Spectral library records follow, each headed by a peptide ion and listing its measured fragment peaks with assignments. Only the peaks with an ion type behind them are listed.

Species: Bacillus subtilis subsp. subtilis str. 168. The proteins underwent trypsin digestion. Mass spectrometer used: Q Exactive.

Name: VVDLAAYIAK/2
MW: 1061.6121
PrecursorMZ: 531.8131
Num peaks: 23
129.103 7 y1-H2O
130.087 6 y1-NH3
136.076 6 Imm-Y
147.113 7 y1
171.149 100 a2
187.108 2 int. VD-CO
199.144 23 b2
201.124 8 y2-NH3
215.102 2 int. VD
218.150 10 y2
229.119 4 int. DL
300.156 12 int. DLA
306.145 6 int. AAY
314.171 12 b3
331.235 6 y3
371.192 15 int. DLAA
419.228 2 int. LAAY
494.298 7 y4
565.334 3 y5
636.377 8 y6
749.457 6 y7
864.487 32 y8
963.550 5 y9
Estimated confidence: 0.99

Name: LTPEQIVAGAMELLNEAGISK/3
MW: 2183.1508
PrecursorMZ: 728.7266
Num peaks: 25
102.056 25 Imm-E
104.054 57 Imm-M
129.103 59 y1-H2O
130.088 26 y1-NH3
143.119 24 int. VA-CO
147.114 49 y1
171.113 25 int. VA
187.146 50 a2
200.141 48 int. LN-CO
215.140 39 b2
228.135 34 int. LN
234.146 71 y2
242.152 22 int. QI
261.092 21 int. ME
355.164 39 int. PEQ
374.176 17 int. MEL
404.253 32 y4
468.248 53 int. PEQI
475.292 24 y5
567.318 26 int. PEQIV
718.378 98 y7
831.455 100 y8
944.548 39 y9
980.547 18 b10
1073.589 27 y10
Estimated confidence: 0.99

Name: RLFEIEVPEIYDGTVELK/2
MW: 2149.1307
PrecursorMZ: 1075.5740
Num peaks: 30
129.103 4 y1-H2O
130.087 3 y1-NH3
136.077 4 Imm-Y
147.114 6 y1
227.103 1 int. PE
229.119 1 int. EV
242.188 1 y2-H2O
260.198 10 y2
371.232 4 y3-H2O
389.241 4 y3
488.315 2 y4
546.305 2 b4
618.282 1 int. PEIYD
646.381 7 y6
659.392 1 b5
761.412 2 y7
788.436 6 b6
859.507 2 a7
887.502 16 b7
924.475 1 y8
1066.577 2 precursor-H2O++
1113.604 5 b9
1226.691 6 b10
1263.653 5 y11
1389.744 3 b11
1504.779 9 b12
1644.831 3 b14-H2O
1743.894 1 b15-H2O
1890.983 3 b16
2150.148 100 precursor
Estimated confidence: 0.99

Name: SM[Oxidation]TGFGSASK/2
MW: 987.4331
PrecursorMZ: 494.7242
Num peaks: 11
120.081 48 Imm-F
129.102 89 y1-H2O
130.087 21 y1-NH3
147.113 100 y1
234.144 44 y2
235.074 56 b2
305.182 32 y3
449.237 31 y5
596.308 25 y6
653.328 29 y7
754.369 65 y8
Estimated confidence: 0.99

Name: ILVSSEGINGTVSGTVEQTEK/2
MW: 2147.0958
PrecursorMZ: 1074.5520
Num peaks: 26
147.114 10 y1
187.109 7 int. VS
199.182 44 a2
227.177 98 b2
276.156 12 y2
326.246 22 b3
361.137 8 int. SSEG
377.206 14 y3
413.277 9 b4
505.266 19 y4
634.308 38 y5
686.371 19 b7
733.383 11 y6
891.455 32 y8
960.479 6 y9-H2O
978.477 81 y9
1077.544 21 y10
1178.598 16 y11
1235.623 54 y12
1331.651 11 y13-H2O
1332.633 13 y13-NH3
1349.660 100 y13
1462.756 13 y14
1519.776 35 y15
1648.809 15 y16
1822.862 18 y18
Estimated confidence: 0.99